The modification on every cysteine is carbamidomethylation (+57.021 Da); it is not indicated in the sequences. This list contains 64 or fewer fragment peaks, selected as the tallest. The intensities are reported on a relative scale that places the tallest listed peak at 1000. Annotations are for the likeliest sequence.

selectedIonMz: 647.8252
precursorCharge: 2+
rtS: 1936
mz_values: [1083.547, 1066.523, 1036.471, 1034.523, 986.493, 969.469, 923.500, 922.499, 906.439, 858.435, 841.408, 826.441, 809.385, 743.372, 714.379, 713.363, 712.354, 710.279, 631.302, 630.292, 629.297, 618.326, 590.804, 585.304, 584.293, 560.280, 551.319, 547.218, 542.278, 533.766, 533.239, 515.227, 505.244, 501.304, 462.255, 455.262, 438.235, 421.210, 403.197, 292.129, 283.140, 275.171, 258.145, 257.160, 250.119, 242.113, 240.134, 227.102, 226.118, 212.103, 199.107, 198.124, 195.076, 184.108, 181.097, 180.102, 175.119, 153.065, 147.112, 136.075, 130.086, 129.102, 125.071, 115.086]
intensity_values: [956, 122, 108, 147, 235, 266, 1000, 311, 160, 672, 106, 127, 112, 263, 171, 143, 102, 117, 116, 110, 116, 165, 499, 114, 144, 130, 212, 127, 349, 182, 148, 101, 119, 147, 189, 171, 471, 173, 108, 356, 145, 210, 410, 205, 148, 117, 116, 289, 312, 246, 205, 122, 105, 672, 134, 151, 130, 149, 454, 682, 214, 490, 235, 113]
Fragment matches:
- y1 +K, 147.112
- y2 +Q, 275.171
- y3 +Y, 438.235
- y4 +I, 551.319
- y5 +Y, 714.379
- y7 +GS, 858.435
- y8 +Q, 986.493
- y9 +P, 1083.547
- y9++, 542.278
- y10++ +P, 590.804
- b2 +NP, 212.103
- y1-H2O, 129.102
- y1-NH3, 130.086
- y2-H2O, 257.160
- y2-NH3, 258.145
- y3-NH3, 421.210
- y7-NH3, 841.408
- y8-NH3, 969.469
- y9-NH3, 1066.523
- y9-NH3++, 533.766
- b2-NH3, 195.076
- b3-NH3, 292.129
- a2, 184.108
- int(PQ-CO), 198.124
- int(PQ), 226.118
- int(PQG), 283.140
- int(PQGSY), 533.239
- int(PPQGSY), 630.292
- immonium Y, 136.075
Possible sequences:
1) NPPQGSYIYQK [near certain]
Mods: none; Calculated monoisotopic mass: 1293.6354 Da; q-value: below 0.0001; Observed mass: 1293.636 Da; Order taken from the database: G5-S6

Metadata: Species sampled: Homo sapiens. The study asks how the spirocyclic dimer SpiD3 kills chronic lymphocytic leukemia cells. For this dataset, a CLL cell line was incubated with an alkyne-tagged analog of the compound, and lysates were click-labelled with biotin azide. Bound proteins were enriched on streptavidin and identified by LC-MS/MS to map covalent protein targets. Sample conditions: strain: OSU-CLL; material: cells; treatment: alkyne-tagged analog 19; time: 2 h; extract: click-chemistry biotin azide streptavidin pull-down, tryptic digest. Peptides were produced with trypsin as the protease. Run on Orbitrap Fusion Lumos, fragmented with HCD.